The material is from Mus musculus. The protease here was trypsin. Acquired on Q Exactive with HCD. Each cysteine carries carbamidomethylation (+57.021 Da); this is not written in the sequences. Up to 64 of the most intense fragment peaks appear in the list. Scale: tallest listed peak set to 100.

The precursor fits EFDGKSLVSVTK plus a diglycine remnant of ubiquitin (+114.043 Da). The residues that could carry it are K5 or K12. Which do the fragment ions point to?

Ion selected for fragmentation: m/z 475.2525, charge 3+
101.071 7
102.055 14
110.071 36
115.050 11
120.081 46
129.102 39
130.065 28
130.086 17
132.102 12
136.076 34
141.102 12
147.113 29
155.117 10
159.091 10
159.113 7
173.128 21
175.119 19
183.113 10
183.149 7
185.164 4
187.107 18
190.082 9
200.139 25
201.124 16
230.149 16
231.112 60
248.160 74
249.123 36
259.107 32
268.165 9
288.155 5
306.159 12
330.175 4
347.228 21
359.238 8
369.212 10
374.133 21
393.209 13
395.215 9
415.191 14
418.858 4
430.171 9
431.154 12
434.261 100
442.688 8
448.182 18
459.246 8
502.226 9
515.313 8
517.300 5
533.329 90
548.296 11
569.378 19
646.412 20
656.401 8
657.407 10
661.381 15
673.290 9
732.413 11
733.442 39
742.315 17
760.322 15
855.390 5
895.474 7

The site of modification is K5; the peptide is EFDGK(+114.04)SLVSVTK. Ion(s) y2 at 248.160, y4 at 434.261 and y5 at 533.329: match for K5, no match for K12.

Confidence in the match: confident
Ions assigned: 102.055 a1; 120.081 imm F; 129.102 y1-H2O; 130.086 y1-NH3; 147.113 y1; 159.113 int(VS-CO); 173.128 int(SL-CO); 183.113 int(SL-H2O); 187.107 int(VS); 201.124 int(SL); 230.149 y2-H2O; 248.160 y2; 249.123 a2; 259.107 b2-H2O; 288.155 int(SVT); 330.175 int(K(+114.04)S); 347.228 y3; 374.133 b3-H2O; 415.191 int(DGK(+114.04)); 431.154 b4-H2O; 434.261 y4; 502.226 int(DGK(+114.04)S); 515.313 y5-H2O; 533.329 y5; 646.412 y6; 673.290 b5-H2O; 733.442 y7; 760.322 b6-H2O